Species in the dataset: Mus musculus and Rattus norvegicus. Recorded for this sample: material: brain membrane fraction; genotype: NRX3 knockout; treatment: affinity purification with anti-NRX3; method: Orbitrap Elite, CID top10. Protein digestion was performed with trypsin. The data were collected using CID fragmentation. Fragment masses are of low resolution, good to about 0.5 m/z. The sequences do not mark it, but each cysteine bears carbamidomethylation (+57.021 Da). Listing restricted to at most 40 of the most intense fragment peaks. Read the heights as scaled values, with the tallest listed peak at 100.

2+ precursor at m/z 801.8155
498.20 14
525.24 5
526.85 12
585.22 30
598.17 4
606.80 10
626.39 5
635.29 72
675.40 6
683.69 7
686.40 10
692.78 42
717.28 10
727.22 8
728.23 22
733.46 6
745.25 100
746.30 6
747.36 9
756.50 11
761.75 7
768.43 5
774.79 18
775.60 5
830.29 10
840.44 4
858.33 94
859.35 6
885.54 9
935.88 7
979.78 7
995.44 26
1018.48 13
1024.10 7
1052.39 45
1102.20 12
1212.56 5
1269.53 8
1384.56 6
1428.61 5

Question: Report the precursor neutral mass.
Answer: It is 1601.616 Da, since (m/z − 1.00728) × 2 gives that value.

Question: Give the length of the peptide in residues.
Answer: 13 residues.

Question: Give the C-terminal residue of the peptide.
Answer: Arginine (R)

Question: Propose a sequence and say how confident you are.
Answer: FADGCGHLCSYCR 0.99

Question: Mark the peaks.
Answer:
y3	498.20
y4	585.22
y6	858.33
y7	995.44
y8	1052.39
y8++	526.85
y9	1212.56
y9++	606.80
y10	1269.53
y10++	635.29
y11	1384.56
y11++	692.78
b9	1018.48
b12	1428.61
y11-H2O++	683.69
a7	717.28
a8	830.29
b7-H2O or y5-H2O	727.22
y5-NH3 or y12++	728.23
y5 or b7	745.25
y6 M+1	859.35

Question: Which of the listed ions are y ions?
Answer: y3, y4, y6, y7, y8, y9, y10 and y11.

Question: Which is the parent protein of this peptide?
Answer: Regulating synaptic membrane exocytosis protein 1 (Rims1, Q99NE5, Mus musculus), residues 147 to 159 (shared; other genes: 2).

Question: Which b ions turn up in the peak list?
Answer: b9 and b12.

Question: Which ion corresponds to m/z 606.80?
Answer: Ion: y9++. m/z: 606.80. Corresponds to the last 9 residues (CGHLCSYCR), charge 2+.